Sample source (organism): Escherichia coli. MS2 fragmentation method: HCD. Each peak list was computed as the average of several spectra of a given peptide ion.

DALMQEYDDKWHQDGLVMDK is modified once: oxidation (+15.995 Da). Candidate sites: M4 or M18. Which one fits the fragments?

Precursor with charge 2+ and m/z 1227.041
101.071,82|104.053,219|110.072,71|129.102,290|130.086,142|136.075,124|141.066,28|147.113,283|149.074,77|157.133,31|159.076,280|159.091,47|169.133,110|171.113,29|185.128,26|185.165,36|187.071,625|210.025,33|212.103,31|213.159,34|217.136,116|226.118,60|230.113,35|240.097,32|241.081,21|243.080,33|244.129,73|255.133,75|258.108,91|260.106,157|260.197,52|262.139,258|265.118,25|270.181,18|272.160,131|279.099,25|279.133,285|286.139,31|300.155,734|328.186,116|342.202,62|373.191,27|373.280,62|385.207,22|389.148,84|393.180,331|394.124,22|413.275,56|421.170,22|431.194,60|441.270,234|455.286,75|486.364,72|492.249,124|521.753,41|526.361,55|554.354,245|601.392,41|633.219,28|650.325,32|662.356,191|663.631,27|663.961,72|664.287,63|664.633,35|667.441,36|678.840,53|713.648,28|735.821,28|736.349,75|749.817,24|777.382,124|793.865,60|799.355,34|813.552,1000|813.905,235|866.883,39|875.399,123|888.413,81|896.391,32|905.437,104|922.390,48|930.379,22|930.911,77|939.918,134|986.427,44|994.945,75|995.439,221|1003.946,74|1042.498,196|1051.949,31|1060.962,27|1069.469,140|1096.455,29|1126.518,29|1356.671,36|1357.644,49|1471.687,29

A modification at M4 accounts for y3 at 393.180, y6 at 662.356 and y9 at 1042.498, whereas one at M18 does not. The modification resides on M4; written in full, DALM(+15.99)QEYDDKWHQDGLVMDK.

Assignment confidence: almost certain, 99%
Fragment matches: b3 at 300.155, b2 at 187.071, y3 at 393.180, y1-H2O at 129.102, y1 at 147.113, a2 at 159.076, y2 at 262.139, y16-NH3++ at 995.439, M immonium at 104.053, y9 at 1042.498, y6 at 662.356, y1-NH3 at 130.086, y15++ at 939.918, a3 at 272.160, Y immonium at 136.075, y4 at 492.249, y7 at 777.382, y14++ at 875.399, y8 at 905.437, QE internal at 258.108, Q immonium at 101.071, y8-NH3 at 888.413, y15-H2O++ at 930.911, y16-H2O++ at 994.945, y12++ at 736.349, y16++ at 1003.946, y2-H2O at 244.129, H immonium at 110.072, y13++ at 793.865, y11++ at 678.840, W immonium at 159.091, y14-NH3++ at 866.883, y11 at 1356.671, LV-CO internal at 185.165, QE-CO internal at 230.113, LV internal at 213.159, QE-H2O internal at 240.097, AL-CO internal at 157.133, DGL internal at 286.139, y12 at 1471.687, GL internal at 171.113, AL internal at 185.128, YD internal at 279.099, DGLV internal at 385.207, QEY internal at 421.170, YDD internal at 394.124, GLV internal at 270.181